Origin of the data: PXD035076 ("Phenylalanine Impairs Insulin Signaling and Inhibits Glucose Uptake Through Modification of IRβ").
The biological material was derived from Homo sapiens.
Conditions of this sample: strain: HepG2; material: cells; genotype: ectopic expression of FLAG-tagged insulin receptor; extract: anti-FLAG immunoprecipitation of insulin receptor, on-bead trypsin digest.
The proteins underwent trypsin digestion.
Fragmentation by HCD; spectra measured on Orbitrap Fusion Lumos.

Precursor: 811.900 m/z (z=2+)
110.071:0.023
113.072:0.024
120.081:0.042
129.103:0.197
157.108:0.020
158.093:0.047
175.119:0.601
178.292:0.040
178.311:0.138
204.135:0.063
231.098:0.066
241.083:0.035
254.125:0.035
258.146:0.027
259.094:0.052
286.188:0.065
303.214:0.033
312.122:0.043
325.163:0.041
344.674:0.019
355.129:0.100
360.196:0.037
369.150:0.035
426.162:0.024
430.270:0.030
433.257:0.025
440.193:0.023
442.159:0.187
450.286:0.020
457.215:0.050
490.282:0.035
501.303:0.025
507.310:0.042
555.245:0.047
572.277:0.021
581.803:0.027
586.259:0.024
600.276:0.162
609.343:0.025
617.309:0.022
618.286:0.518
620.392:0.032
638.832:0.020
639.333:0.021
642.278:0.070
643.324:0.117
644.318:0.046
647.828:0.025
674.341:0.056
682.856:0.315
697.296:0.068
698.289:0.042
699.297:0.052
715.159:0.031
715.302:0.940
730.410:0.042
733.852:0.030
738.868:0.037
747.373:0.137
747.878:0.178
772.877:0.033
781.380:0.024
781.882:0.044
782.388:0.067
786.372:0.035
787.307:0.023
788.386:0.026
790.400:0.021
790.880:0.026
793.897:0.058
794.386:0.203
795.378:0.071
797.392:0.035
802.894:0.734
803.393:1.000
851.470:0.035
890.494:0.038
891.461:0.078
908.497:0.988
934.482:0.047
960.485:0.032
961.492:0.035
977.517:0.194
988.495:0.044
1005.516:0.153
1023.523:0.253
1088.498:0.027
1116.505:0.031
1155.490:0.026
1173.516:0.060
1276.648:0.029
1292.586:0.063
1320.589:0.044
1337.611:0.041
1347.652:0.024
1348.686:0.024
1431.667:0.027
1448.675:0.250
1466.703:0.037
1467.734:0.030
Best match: EEAGGRDGGSSLGFKR, very high, 99%
Modified residues: none; Chemical formula: C66H107N23O25; Monoisotopic mass: 1621.7808 Da; Intensity explained: 68%; From protein: Insulin receptor (INSR, P06213); Residues: 1338-1353; Species: Homo sapiens
Peak identities: 120.08 (Imm-F), 157.11 (y(1)-H2O), 158.09 (y(1)-NH3), 175.12 (y(1)), 231.10 (a(2)), 241.08 (b(2)-H2O), 258.15 (int SLG), 259.09 (b(2)), 286.19 (y(2)-NH3), 303.21 (y(2)), 312.12 (b(3)-H2O), 426.16 (b(5)-H2O), 433.26 (y(3)-NH3), 450.29 (y(3)), 490.28 (y(4)-NH3), 507.31 (y(4)), 572.28 (a(6)), 581.80 (y(11)-NH3 2+), 600.28 (b(6)), 620.39 (y(5)), 638.83 (y(13)-NH3 2+), 639.33 (y(13)-NH3 2+ M+1), 674.34 (y(14)-NH3 2+), 682.86 (y(14) 2+), 697.30 (b(7)-H2O), 715.30 (b(7)), 738.87 (y(15)-NH3 2+), 747.37 (y(15) 2+), 747.88 (y(15) 2+ M+1), 802.89 (parent-H2O 2+), 803.39 (parent-NH3 2+), 851.47 (y(8)), 890.49 (y(9)-H2O), 891.46 (y(9)-NH3), 908.50 (y(9)), 1005.52 (y(10)-H2O), 1023.52 (y(10)), 1088.50 (a(12)), 1116.51 (b(12)), 1173.52 (b(13)), 1276.65 (y(13)-NH3), 1292.59 (a(14)), 1320.59 (b(14)), 1431.67 (b(15)-NH3), 1448.68 (b(15))